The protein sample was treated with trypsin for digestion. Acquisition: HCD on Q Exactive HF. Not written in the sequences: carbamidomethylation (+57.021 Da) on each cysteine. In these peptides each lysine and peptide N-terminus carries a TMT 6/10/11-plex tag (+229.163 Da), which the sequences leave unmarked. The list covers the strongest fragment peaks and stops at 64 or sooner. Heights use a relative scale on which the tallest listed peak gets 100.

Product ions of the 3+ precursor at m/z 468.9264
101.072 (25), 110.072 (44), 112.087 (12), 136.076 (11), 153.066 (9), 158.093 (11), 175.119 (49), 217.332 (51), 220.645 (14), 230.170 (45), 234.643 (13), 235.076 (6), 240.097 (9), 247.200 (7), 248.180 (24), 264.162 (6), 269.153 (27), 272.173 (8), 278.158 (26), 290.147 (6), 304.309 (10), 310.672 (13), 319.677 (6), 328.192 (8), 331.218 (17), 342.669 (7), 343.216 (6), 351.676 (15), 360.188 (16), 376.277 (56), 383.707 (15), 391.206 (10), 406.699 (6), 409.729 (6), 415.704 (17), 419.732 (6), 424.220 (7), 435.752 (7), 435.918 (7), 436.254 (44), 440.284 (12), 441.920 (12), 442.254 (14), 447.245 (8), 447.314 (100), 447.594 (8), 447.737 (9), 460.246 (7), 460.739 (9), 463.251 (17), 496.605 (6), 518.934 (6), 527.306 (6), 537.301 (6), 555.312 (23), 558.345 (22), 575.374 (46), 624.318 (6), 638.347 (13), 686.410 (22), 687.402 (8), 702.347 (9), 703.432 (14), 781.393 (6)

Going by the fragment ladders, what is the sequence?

In neutral form, the 3+ precursor at m/z 468.9264 has a mass of 1403.757 Da.

Stepping through the y ions from the C-terminus, beginning from water plus a proton (19.018):
y1 376.277: +357.259 = K(+229.16)
y2 447.314: +71.037 = A
y3 575.374: +128.060 = Q
y4 703.432: +128.058 = Q
The whole peptide (MH+) lies 701.33 above the last y ion, matching residues left unassigned

b series, N-terminal end first, starting from the mass of a proton (1.007):
b1 331.218: +330.211 = T with the terminal +229.16
b3 555.312: +224.094 = possibly H + S (order not shown)
b4 702.347: +147.035 = M(+15.99)

What the steps support is T<224.094>M(+15.99)QQAK; they leave the rest open.

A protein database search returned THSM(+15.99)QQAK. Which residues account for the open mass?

HS weighs 224.091, for the gap of 224.094.
Total: 1403.760 Da calculated, 1403.757 Da from the precursor.

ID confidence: 99%
Assigned peaks: 101.07 = imm. Q | 110.07 = imm. H | 230.17 = cleaved tag | 234.64 = b2^2 | 235.08 = int. SM(+15.99) | 269.15 = b3-18^2 | 278.16 = b3^2 | 331.22 = b1 | 342.67 = b4-18^2 | 351.68 = b4^2 | 376.28 = y1 | 406.70 = b5-18^2 | 415.70 = b5^2 | 440.28 = a2 | 447.31 = y2 | 447.59 = precursor-64^3 | 460.25 = y6-18^2 | 460.74 = y6-17^2 | 463.25 = precursor-17^3 | 527.31 = a3 | 537.30 = b3-18 | 555.31 = b3 | 558.35 = y3-17 | 575.37 = y3 | 638.35 = b4-64 | 686.41 = y4-17 | 702.35 = b4 | 703.43 = y4